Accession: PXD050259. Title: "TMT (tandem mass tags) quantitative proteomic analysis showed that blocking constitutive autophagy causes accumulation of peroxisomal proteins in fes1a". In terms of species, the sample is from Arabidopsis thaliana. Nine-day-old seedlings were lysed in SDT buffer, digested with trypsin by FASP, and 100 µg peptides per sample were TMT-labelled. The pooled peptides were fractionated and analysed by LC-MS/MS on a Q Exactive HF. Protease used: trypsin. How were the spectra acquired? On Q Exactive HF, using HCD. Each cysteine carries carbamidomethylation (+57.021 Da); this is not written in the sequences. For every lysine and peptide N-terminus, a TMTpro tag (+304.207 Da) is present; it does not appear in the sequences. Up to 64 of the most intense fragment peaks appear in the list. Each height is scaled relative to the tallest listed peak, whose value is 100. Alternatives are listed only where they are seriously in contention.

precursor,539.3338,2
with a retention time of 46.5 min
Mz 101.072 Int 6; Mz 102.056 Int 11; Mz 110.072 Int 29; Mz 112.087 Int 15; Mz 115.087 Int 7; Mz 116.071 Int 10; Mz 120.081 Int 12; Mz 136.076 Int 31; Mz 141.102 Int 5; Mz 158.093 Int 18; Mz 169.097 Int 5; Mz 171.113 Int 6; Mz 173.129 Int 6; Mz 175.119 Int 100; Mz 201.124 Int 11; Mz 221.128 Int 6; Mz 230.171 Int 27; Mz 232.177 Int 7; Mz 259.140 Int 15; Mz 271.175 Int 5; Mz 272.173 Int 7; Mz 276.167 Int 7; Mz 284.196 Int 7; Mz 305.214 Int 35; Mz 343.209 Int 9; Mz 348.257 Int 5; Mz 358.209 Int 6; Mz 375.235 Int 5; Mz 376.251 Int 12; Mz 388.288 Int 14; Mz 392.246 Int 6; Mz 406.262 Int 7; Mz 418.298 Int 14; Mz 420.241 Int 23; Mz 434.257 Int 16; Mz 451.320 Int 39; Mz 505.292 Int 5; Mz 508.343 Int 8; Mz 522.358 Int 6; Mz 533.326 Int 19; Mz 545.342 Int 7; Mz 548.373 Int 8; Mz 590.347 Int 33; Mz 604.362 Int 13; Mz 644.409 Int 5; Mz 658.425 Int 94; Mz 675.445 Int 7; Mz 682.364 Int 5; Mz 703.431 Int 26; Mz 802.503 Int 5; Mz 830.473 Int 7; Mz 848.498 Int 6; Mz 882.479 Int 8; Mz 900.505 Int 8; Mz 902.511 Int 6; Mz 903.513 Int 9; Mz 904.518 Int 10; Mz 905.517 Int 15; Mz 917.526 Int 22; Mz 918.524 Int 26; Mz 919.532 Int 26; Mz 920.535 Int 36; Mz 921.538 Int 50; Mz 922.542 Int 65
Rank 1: DLGIVTR (0.99)
Mods: only the fixed ones
Formula: C41[13C]7H85N11[15N]2O14
Monoisotopic mass: 1076.6514 Da
Precursor mass error: +1.5 ppm
Intensity explained: 39%
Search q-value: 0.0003
Order not shown by the fragments: none
Annotation: 112.09: immonium R-NH3, 158.09: y1-NH3, 175.12: y1, 259.14: y2-NH3, 276.17: y2, 284.20: int. LGI, 305.21: cleaved tag, 358.21: y3-NH3, 375.24: y3, 392.25: a1, 420.24: b1, 533.33: b2, 545.34: y5, 590.35: b3, 658.43: y6, 703.43: b4, 802.50: b5